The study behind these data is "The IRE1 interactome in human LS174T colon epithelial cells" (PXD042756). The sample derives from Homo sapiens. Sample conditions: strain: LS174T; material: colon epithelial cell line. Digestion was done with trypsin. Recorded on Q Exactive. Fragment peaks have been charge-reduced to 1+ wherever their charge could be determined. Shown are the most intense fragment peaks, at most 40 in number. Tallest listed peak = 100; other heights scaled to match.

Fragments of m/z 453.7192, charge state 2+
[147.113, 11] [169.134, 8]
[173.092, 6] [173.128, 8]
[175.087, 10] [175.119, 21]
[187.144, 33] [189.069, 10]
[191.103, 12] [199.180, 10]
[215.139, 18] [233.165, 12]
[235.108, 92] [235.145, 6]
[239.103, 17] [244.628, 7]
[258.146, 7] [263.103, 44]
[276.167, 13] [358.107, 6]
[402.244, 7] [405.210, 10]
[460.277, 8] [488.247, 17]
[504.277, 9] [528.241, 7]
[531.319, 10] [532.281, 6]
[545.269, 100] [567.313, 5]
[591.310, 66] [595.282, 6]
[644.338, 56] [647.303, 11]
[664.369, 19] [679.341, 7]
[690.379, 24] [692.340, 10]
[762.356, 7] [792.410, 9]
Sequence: DFVGPSER
ID confidence: near certain, 98%
Modifications: none
Calculated monoisotopic mass: 905.4243 Da
Mass error: -0.5 ppm
Bond coverage: 4 of 7
Species: Homo sapiens
Neutral mass: 905.424 Da
Order taken from the database: D1-F2, P5-E7
Peak identities: 175.119 is y1, 235.108 is a2, 244.628 is y4++, 263.103 is b2, 488.247 is y4, 528.241 is y5-NH3, 545.269 is y5, 644.338 is y6